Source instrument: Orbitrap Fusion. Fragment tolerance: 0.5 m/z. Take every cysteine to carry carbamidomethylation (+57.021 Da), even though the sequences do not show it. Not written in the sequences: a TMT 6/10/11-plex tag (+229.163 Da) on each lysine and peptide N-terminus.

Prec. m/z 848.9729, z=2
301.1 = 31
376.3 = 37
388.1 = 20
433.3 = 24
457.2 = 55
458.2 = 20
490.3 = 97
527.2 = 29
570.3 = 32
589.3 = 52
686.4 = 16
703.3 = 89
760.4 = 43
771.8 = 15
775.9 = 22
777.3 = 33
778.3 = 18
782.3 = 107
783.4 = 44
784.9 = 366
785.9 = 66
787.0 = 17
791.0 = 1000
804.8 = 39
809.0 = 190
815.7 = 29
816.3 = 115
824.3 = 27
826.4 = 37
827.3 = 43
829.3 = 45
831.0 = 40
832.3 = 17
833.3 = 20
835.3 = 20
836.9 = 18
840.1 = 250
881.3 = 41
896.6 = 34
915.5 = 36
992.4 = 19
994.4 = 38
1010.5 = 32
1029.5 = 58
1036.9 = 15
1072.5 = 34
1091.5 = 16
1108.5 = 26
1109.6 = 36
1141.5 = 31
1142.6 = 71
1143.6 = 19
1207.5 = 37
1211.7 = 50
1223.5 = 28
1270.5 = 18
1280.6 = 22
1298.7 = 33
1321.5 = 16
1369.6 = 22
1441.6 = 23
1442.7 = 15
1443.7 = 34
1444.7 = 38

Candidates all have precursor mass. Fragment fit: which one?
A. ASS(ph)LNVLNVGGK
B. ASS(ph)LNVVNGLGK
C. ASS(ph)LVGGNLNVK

Final answer: A, ASS(ph)LNVLNVGGK. b and y ion matches: 18 for A, 12 for B and 11 for C.

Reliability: 0.95
Identified fragments:
b1: 301.1
y1: 376.3
b2: 388.1
y2: 433.3
b3-H3PO4: 457.2
y3: 490.3
a3: 527.2
b4-H3PO4: 570.3
y4: 589.3
y5: 703.3
b5: 782.3
b6-H3PO4: 783.4
y6: 816.3
precursor-H2O^2: 840.1
b6: 881.3
b7-H3PO4: 896.6
y7: 915.5
b7: 994.4
b8-H3PO4: 1010.5
y8: 1029.5
b8: 1108.5
b9-H3PO4: 1109.6
y9: 1142.6
y9 13C: 1143.6
b9: 1207.5
y10-H3PO4: 1211.7
b11-H3PO4: 1223.5
y11-H3PO4: 1298.7